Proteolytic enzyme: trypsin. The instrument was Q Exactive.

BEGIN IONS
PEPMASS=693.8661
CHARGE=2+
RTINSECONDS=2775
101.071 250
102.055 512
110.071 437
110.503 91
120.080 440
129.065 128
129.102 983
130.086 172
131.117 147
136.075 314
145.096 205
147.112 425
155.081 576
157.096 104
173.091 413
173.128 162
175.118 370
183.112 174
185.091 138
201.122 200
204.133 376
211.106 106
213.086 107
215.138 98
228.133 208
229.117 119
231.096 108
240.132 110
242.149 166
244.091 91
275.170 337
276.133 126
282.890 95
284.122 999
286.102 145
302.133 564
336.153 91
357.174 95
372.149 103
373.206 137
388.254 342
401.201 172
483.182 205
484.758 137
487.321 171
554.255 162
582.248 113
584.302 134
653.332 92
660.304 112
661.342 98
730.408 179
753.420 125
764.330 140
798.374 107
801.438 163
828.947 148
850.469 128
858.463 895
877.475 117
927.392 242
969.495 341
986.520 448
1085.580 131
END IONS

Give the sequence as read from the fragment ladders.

Since the precursor at m/z 693.8661 has charge 2+, its neutral mass is 1385.718 Da.

y ions in order from the C-terminus, measured from water plus a proton (19.018):
y1 147.112: +128.094 = K
y2 204.133: +57.021 = G
y3 275.170: +71.037 = A
y4 388.254: +113.084 = L/I
y5 487.321: +99.067 = V
y7 730.408: +243.087 = tentatively D + Q, or E + N, or G + W, order unknown
y8 801.438: +71.030 = A
y9 858.463: +57.025 = G
y10 986.520: +128.057 = Q
y11 1085.580: +99.060 = V
From the last y ion to the intact peptide (MH+): 301.14 = an unassigned stretch

Stepping through the b ions from the N-terminus, beginning from a proton (1.007):
b2 173.091: +172.084 = tentatively A + T, order unknown
b3 302.133: +129.042 = E
b4 401.201: +99.068 = V

So far the sequence reads (172.084 Da)EVQGA(243.087 Da)VLAGK, with masses in place of the unread parts. L = Leu or Ile.

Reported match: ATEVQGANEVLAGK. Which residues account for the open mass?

172.084 Da is AT, whose residues add up to 172.085.
243.087 Da is NE, whose residues add up to 243.086.
Whole peptide: calculated 1385.715 Da, measured 1385.718.

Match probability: 0.99
Matched peaks:
101.071	Q immonium
102.055	E immonium
129.065	internal GA
129.102	y1-H2O
130.086	y1-NH3
145.096	a2
147.112	y1
155.081	b2-H2O
173.091	b2
201.122	internal EV-CO
204.133	y2
211.106	internal EV-H2O
213.086	internal TE-H2O
228.133	internal VQ
229.117	internal EV
231.096	internal TE
242.149	internal LAG
244.091	internal NE
275.170	y3
284.122	b3-H2O
302.133	b3
357.174	internal EVQ
372.149	internal GANE
373.206	a4
388.254	y4
401.201	b4
484.758	y10-H2O^2+
487.321	y5
730.408	y7
801.438	y8
858.463	y9
969.495	y10-NH3
986.520	y10
1085.580	y11